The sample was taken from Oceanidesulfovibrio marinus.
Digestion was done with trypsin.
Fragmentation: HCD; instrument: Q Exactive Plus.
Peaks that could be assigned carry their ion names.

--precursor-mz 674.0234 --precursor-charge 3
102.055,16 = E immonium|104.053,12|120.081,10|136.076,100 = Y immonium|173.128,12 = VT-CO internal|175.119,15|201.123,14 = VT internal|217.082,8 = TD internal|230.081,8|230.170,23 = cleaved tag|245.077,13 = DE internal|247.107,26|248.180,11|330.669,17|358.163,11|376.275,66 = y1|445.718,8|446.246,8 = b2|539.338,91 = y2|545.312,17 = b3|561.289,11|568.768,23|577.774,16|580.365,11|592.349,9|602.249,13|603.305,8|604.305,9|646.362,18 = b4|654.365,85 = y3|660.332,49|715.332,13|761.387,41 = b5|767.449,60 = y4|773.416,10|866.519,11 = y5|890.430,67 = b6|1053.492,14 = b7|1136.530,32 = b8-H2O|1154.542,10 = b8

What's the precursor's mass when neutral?
Mass (neutral) 2019.048 Da, computed as (m/z − 1.00728) × 3.

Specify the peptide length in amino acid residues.
Length: 13 residues.

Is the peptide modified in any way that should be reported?
Yes, specifically a TMT 6/10/11-plex tag on the N-terminus and a TMT 6/10/11-plex tag on K13.

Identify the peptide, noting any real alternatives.
(tmt)-TDVTDEYTVLDYK(tmt), 99%

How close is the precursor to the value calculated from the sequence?
The computed m/z is 674.0224; the error is therefore +1.5 ppm.

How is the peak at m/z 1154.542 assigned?
Peak at m/z 1154.542, assigned b8: the first 8 residues (TDVTDEYT), charge 1+.

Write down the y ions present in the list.
y1, y2, y3, y4 and y5.